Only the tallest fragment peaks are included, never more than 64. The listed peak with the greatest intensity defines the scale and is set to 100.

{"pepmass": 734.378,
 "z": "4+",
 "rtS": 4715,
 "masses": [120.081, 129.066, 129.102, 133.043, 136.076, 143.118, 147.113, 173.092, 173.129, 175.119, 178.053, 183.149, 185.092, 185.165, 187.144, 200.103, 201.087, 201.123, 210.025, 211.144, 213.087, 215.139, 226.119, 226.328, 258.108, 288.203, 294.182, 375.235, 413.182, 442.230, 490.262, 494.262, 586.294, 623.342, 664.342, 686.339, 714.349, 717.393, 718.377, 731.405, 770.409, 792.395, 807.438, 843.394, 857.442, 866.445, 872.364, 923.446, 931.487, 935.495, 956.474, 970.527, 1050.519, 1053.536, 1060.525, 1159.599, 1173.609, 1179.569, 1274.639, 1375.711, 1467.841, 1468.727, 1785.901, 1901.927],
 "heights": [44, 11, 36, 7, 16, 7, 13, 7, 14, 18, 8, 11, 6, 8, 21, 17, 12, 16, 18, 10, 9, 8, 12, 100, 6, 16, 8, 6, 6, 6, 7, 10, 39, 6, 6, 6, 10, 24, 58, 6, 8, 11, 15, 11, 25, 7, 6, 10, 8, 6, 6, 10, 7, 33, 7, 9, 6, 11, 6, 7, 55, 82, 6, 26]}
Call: VKSLQADTTNTDTALTTLEEALADKER, fairly confident, 90%
Modified residues: none
Explained intensity: 8%
Cleavages seen: 9 of 26
Organism: Rattus norvegicus
Residues whose order the peaks leave open: V1-T9, N10-T11, T13-L15, E20-A21, L22-E26
Peaks accounted for:
* 175.119 = y1
* 211.144 = b2-NH3
* 664.342 = y18+++
* 731.405 = y6
* 931.487 = y8
* 1060.525 = y9
* 1159.599 = b11
* 1173.609 = y10
* 1274.639 = b12
* 1375.711 = y12
Probable co-eluting peptide: LHDINAQMVEDQGFLDSLR, charge 3, m/z 734.36; its peaks: y2 288.203, y3 375.235, y4 490.262, y7 807.438, b8 923.446, y8 935.495, y9 1050.519, y10 1179.569

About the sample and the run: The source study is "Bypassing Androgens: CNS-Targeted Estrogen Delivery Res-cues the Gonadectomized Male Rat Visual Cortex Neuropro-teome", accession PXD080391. Organism of origin: Rattus norvegicus. The sample: strain: Brown Norway; material: visual cortex. Digestion: trypsin. Instrument of acquisition: Orbitrap Exploris 480.